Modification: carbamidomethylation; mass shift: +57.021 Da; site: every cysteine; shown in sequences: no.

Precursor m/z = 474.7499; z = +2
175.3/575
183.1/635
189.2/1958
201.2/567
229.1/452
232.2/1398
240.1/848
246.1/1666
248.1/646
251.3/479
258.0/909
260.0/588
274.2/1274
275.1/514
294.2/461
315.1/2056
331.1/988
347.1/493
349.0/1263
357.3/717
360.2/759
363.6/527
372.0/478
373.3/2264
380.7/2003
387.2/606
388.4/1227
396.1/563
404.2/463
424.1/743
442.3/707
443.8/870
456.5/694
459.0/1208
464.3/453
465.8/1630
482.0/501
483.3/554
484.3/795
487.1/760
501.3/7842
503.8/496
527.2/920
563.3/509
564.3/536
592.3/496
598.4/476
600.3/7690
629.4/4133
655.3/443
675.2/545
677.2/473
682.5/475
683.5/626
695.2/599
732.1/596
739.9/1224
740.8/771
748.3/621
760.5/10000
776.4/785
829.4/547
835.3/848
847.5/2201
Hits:
1. TSCVQVVR (confident)
Mods: only the fixed ones
Elemental formula: C38H69N13O13S
Precursor mass error: -0.6 ppm
Cleavages seen: 6 of 7
Source protein: Pre-mRNA-processing factor 19 (Prpf19, Q99KP6)
Species: Mus musculus
Specificity: one end was not made by the enzyme
Residues the ladder does not order: V7-R8
Assigned peaks: y6 = 760.5 | y4 = 501.3 | y5 = 600.3 | y3 = 373.3 | y7 = 847.5 | y6^2+ = 380.7 | b2 = 189.2 | p-18^2+ = 465.8 | y2 = 274.2 | b3 = 349.0 | b3-18 = 331.1 | y4-17 = 484.3 | y4-18 = 483.3 | y7-18 = 829.4

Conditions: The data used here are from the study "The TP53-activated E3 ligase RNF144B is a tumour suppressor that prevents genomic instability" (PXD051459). The specimen is from Mus musculus. Recorded for this sample: material: oncogene-expressing (E1A, HRas G12V) mouse embryonic fibroblasts; genotype: control shRNA (Renilla); medium: DMEM with 10% FBS. The proteins underwent trypsin digestion. Fragmentation: HCD; instrument: Orbitrap Eclipse. Expect fragment mass errors of up to 0.5 m/z.